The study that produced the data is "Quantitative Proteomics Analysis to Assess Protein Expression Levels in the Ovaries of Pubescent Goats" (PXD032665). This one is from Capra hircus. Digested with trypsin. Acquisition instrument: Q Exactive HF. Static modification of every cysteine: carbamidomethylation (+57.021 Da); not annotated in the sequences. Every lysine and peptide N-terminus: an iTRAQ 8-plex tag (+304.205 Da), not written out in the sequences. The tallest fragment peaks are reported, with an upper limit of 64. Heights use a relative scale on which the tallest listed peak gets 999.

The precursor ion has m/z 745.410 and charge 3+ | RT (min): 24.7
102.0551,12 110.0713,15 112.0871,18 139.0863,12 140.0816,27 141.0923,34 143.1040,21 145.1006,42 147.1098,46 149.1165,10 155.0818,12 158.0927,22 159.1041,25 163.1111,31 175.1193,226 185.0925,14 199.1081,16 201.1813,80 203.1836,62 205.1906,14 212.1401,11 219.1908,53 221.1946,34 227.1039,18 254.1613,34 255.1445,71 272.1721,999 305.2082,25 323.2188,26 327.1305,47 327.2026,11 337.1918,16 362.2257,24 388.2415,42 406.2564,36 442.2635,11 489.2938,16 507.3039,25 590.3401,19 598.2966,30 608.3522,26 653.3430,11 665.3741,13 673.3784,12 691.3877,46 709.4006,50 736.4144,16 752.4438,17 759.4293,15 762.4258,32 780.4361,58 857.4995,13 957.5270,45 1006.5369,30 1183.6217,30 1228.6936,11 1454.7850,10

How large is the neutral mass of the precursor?
2233.208 Da = 3 × (m/z − 1.00728).

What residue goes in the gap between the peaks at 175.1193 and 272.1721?
gap=97.0528; residue=proline (P); residue mass=97.0528

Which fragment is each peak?
175.1193 y1
272.1721 y2
598.2966 y6
1228.6936 y9
1454.7850 y11
406.2564 b1
507.3039 b2
608.3522 b3
709.4006 b4
780.4361 b5
1006.5369 b7
158.0927 y1-NH3
254.1613 y2-H2O
255.1445 y2-NH3
489.2938 b2-H2O
590.3401 b3-H2O
691.3877 b4-H2O
762.4258 b5-H2O
752.4438 a5
155.0818 internal PG
199.1081 internal PT
227.1039 internal PE
327.1305 internal PGGD
857.4995 internal PEPTK
102.0551 immonium E
112.0871 immonium R-NH3

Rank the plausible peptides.
TTTTAPEPTKPGGDPR, probability 0.99

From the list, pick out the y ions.
y1, y2, y6, y9 and y11.

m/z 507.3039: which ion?
Ion: b2. m/z: 507.3039. Corresponds to the first 2 residues (TT), charge 1+.

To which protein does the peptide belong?
Zinc finger CCCH-type containing 18 (ZC3H18, A0A452G950), residues 393 to 408.

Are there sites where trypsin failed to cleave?
Count: 0.